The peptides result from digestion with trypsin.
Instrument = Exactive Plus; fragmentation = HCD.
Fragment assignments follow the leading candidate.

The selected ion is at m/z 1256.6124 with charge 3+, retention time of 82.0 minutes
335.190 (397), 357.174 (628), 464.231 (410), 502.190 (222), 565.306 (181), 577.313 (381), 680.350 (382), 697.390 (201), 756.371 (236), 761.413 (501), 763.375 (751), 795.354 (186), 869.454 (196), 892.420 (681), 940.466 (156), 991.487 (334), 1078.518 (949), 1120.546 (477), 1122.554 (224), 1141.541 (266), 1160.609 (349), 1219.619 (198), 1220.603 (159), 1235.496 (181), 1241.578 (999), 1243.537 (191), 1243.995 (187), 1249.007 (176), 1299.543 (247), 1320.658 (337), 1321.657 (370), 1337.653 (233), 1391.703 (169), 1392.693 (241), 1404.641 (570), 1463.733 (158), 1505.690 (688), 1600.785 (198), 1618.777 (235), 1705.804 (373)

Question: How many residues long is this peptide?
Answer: The peptide is 34 residues long.

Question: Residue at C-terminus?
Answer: Lysine, symbol K.

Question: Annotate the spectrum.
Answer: 335.190 (y3), 464.231 (y4), 577.313 (y5), 763.375 (y7), 892.420 (y8), 991.487 (y9), 1078.518 (y10), 1241.578 (y11), 1404.641 (y12), 1505.690 (y13), 1618.777 (y14), 1705.804 (y15), 357.174 (b3), 940.466 (b9), 1141.541 (b11), 1337.653 (b13), 680.350 (b7-NH3)

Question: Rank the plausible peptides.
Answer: LNEIGAVNENSPVYVTTNFSLTYYSVEGEIESTK
Estimated confidence: 0.99

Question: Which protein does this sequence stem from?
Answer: Corrinoid/iron-sulfur protein large subunit (acsC, Q07340), residues 325 to 358.

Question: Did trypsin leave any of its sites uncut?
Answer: No.

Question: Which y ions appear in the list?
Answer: y3, y4, y5, y7, y8, y9, y10, y11, y12, y13, y14 and y15.